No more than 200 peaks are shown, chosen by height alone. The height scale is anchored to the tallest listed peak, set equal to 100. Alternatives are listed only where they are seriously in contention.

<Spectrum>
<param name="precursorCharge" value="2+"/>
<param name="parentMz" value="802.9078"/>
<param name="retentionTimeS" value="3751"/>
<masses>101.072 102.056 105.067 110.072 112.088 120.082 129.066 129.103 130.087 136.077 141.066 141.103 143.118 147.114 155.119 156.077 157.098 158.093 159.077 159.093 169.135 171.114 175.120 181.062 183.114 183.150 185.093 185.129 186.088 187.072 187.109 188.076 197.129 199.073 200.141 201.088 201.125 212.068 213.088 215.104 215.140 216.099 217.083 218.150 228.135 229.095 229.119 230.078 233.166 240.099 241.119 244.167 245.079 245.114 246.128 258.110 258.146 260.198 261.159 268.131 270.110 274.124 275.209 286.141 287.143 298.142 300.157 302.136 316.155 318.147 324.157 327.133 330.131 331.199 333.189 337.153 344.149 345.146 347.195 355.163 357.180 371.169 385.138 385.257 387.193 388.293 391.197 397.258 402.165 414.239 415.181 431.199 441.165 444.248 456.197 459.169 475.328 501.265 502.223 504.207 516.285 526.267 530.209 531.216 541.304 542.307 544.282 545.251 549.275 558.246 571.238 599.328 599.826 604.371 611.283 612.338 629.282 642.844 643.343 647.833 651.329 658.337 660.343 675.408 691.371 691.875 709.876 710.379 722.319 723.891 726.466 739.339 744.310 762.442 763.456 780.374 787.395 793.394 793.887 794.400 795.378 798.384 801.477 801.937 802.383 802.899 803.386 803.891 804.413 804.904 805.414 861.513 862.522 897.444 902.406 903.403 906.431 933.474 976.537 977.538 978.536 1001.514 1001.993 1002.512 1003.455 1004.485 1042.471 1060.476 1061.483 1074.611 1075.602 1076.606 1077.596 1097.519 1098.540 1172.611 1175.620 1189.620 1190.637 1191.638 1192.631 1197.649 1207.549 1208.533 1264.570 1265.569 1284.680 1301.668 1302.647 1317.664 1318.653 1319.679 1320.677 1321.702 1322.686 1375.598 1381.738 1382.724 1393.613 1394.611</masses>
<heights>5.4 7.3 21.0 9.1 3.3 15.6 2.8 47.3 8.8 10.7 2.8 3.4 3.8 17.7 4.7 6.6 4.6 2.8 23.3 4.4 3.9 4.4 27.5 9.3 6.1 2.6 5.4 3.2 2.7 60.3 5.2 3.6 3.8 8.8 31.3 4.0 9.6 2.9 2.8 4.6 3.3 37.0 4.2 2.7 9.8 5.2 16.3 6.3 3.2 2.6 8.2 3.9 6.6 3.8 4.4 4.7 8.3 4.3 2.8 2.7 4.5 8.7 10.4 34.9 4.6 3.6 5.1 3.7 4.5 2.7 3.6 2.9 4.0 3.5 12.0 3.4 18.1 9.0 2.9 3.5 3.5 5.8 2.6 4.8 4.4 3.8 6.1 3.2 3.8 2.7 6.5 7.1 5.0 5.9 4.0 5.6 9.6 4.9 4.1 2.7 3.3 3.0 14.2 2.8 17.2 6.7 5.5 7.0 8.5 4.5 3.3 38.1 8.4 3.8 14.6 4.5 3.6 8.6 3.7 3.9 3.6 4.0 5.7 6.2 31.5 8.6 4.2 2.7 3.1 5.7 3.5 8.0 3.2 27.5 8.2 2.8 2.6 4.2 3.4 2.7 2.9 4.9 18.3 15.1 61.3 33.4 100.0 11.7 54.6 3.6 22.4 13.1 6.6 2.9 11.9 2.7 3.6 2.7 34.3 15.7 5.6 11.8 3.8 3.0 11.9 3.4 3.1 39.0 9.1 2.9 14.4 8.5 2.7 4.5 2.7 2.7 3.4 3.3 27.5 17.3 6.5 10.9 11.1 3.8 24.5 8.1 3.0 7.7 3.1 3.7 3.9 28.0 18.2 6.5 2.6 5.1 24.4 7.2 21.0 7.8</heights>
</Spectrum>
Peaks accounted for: y1 +K 147.114, y2 +K 275.209, y3 +I 388.293, y4 +S 475.328, y5 +E 604.371, y6 +A 675.408, y7 +S 762.442, y8 +V 861.513, y9 +D 976.537, y10 +V 1075.602, y11 +D 1190.637, y12 +E 1319.679, y12++ 660.343, y13++ +V 709.876, b2 +DA 187.072, b3 +V 286.141, b4 +E 415.181, b5 +D 530.209, b6 +V 629.282, b7 +D 744.310, y1-H2O 129.103, y1-NH3 130.087, y11-H2O 1172.611, y12-H2O 1301.668, y12-NH3 1302.647, y12-H2O++ 651.329, b3-H2O 268.131, a2 159.077, a3 258.146, a4 387.193, AVE internal 300.157, DVS internal 302.136, DVD internal 330.131, VED internal 344.149, E immonium 102.056, b2 M+1 188.076, b3 M+1 287.143, b5 M+1 531.216, y13++ M+1 710.379, y8 M+1 862.522, y9 M+1 977.538, y9 M+2 978.536, y10 M+1 1076.606, y11 M+1 1191.638, y11 M+2 1192.631, y12 M+1 1320.677
Best candidate: DAVEDVDVSAESIKK, probability 0.99
Calculated monoisotopic mass: 1603.7941 Da; Error: +4.3 ppm; Backbone bonds with an ion: 13 of 14; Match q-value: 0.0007; From protein: Asr2p (ASR2, A0A1D8PTU7); Location: 111-125; Precursor neutral mass: 1603.801 Da; Stretches of unproven order: D1-A2

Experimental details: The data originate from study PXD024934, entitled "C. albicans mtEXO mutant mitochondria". Species of origin: Candida albicans. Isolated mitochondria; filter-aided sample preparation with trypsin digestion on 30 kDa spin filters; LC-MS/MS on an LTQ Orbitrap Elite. Sample conditions: material: isolated mitochondria; extract: FASP trypsin digest. The digesting enzyme was trypsin. MS/MS on LTQ Orbitrap Elite, fragmentation by HCD.